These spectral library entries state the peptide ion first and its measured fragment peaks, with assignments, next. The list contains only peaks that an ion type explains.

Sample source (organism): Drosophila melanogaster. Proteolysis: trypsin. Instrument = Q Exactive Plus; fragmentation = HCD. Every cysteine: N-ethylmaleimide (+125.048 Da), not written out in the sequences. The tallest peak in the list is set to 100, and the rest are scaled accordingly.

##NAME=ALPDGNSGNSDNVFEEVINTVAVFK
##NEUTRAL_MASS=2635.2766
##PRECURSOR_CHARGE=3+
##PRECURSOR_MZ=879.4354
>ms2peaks
> {185.129, 16.2} b2
> {201.124, 13.6} int. TV
> {213.087, 8.4} int. PD
> {229.119, 8.4} int. EV
> {249.123, 16.1} int. FE-CO
> {259.093, 25.0} int. EE
> {277.119, 43.8} int. FE
> {294.181, 47.7} y2
> {384.153, 7.5} int. PDGN
> {393.250, 18.1} y3
> {406.161, 30.6} int. FEE
> {464.287, 35.2} y4
> {563.356, 9.8} y5
> {655.306, 7.3} b7
> {664.406, 18.5} y6
> {761.421, 12.3} y7-NH3
> {778.446, 83.2} y7
> {874.510, 12.8} y8-NH3
> {891.530, 100.0} y8
> {990.600, 37.2} y9
> {1101.633, 7.2} y10-H2O
> {1119.643, 38.0} y10
> {1125.448, 8.6} b12-NH3
> {1142.469, 27.6} b12
> {1223.536, 9.2} b13-H2O
> {1224.515, 19.4} b13-NH3
> {1241.540, 55.5} b13
> {1248.687, 35.3} y11
> {1388.606, 9.4} b14
> {1395.755, 31.6} y12
> {1646.694, 10.2} b16
> {1745.763, 7.1} b17
Assignment confidence: very high, 99%

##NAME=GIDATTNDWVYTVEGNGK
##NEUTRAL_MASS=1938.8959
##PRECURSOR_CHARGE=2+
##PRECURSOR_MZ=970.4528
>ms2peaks
> {136.076, 19.6} immonium Y
> {143.118, 25.4} a2
> {147.113, 19.7} y1
> {171.113, 22.6} b2
> {186.124, 12.7} y2-H2O
> {201.123, 11.6} int. TV
> {204.134, 16.0} y2
> {286.140, 60.2} b3
> {288.119, 10.9} int. DAT
> {318.177, 8.6} y3
> {329.182, 9.9} a4
> {357.177, 18.0} b4
> {375.200, 38.4} y4
> {440.214, 11.1} b5-H2O
> {458.226, 13.2} b5
> {504.242, 49.3} y5
> {541.263, 12.1} b6-H2O
> {603.313, 25.0} y6
> {704.358, 50.6} y7
> {849.411, 8.1} y8-H2O
> {867.421, 100.0} y8
> {966.493, 50.1} y9
> {1152.570, 45.1} y10
> {1267.595, 27.2} y11
> {1381.636, 40.7} y12
> {1482.683, 35.1} y13
> {1583.734, 26.8} y14
> {1654.768, 8.6} y15
> {1769.804, 8.4} y16
Assignment confidence: very high, 99%